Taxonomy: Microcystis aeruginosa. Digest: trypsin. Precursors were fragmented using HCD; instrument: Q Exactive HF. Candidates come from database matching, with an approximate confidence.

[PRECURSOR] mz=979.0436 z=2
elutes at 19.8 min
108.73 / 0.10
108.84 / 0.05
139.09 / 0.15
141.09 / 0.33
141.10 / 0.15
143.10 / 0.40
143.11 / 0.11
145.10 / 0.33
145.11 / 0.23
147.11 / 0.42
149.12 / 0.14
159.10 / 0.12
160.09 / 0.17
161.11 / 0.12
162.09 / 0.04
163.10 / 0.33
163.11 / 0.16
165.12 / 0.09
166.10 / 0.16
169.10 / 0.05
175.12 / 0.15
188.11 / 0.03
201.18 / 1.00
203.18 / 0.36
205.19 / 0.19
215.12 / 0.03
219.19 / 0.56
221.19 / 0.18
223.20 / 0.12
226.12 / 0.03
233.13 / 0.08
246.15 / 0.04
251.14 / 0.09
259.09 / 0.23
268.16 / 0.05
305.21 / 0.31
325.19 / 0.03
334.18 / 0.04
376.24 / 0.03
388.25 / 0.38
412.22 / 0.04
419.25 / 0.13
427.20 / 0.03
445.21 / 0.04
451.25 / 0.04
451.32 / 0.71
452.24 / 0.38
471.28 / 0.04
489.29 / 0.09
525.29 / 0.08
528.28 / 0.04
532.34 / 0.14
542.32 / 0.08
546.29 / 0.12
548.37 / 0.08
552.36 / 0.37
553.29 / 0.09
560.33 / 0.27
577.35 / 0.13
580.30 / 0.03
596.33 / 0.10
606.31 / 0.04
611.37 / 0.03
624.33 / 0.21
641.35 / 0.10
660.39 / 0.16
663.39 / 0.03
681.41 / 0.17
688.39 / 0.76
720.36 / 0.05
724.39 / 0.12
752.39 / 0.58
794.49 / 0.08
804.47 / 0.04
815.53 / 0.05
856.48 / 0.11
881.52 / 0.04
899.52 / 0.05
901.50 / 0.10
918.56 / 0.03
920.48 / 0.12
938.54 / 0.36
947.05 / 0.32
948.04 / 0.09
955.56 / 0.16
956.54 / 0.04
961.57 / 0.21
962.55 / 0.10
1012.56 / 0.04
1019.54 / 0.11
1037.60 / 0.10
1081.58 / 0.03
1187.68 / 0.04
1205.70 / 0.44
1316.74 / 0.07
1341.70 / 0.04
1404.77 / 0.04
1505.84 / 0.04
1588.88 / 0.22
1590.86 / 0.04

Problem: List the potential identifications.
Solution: [iTRAQ8plex]-M[Oxidation]TAQPAVGSIETK[iTRAQ8plex], probability 0.99

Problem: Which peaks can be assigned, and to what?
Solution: internal PAV = 268.16, cleaved tag = 305.21, internal PAVG = 325.19, internal PAVGS = 412.22, y1 = 451.32, b1 = 452.24, b2-CH4SO = 489.29, a2 = 525.29, y2 = 552.36, b2 = 553.29, b3-CH4SO = 560.33, a3 = 596.33, b3-H2O = 606.31, b3 = 624.33, y3-H2O = 663.39, y3 = 681.41, b4-CH4SO = 688.39, a4 = 724.39, b4 = 752.39, y4 = 794.49, b6-CH4SO = 856.48, y5 = 881.52, b6 = 920.48, y6 = 938.54, b8-CH4SO = 1012.56, b7 = 1019.54, y7 = 1037.60, y9-H2O = 1187.68, y9 = 1205.70, y10-NH3 = 1316.74, y11 = 1404.77, y12 = 1505.84

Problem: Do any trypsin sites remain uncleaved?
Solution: It has none.